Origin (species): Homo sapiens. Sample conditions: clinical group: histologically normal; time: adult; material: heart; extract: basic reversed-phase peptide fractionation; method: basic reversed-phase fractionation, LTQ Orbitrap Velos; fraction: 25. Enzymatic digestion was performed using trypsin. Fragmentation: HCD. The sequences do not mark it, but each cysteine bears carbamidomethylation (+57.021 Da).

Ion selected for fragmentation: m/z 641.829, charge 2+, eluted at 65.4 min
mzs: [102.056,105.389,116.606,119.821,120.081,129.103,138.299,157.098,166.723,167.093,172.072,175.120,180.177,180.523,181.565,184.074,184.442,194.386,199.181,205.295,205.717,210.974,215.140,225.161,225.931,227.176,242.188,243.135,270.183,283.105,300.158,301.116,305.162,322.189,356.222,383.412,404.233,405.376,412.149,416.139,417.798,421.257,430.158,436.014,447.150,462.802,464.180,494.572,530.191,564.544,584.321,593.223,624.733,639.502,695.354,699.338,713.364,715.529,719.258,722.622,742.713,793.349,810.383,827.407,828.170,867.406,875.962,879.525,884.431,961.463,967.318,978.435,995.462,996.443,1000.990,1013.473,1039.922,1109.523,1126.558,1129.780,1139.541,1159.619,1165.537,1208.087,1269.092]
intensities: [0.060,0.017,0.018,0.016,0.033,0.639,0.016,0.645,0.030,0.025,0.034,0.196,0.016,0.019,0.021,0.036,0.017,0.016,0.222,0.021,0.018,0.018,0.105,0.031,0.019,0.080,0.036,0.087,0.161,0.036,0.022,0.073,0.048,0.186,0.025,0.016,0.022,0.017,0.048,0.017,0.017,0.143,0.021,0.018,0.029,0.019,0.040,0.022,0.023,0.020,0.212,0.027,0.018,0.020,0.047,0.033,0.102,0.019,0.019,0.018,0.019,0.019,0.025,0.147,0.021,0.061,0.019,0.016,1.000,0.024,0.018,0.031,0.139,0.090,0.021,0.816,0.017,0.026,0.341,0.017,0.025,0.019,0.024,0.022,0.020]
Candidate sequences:
  [Carbamyl]-LLEGNEYVFR	99%
Matched intensity: 81%
Bond coverage: 9 of 9
Source protein: Titin (TTN, Q8WZ42)
Position in protein: 24710-24719
Neutral mass: 1281.643 Da
Order not fixed by the main ion series: none
Fragment annotation: imm(E) at 102.06 | imm(F) at 120.08 | a1 at 129.10 | b1 at 157.10 | internal GN at 172.07 | y1 at 175.12 | internal LE-CO at 215.14 | a2 at 242.19 | internal LE at 243.14 | b2 at 270.18 | internal EGN-H2O at 283.11 | internal LEG at 300.16 | internal EGN at 301.12 | y2-NH3 at 305.16 | y2 at 322.19 | y3-NH3 at 404.23 | y3 at 421.26 | internal EGNE at 430.16 | internal GNEY at 464.18 | y4 at 584.32 | y5-H2O at 695.35 | b6 at 699.34 | y5 at 713.36 | y6-NH3 at 810.38 | y6 at 827.41 | y7-NH3 at 867.41 | y7 at 884.43 | b8 at 961.46 | y8-H2O at 995.46 | y8-NH3 at 996.44 | y8 at 1013.47 | y9-NH3 at 1109.52 | y9 at 1126.56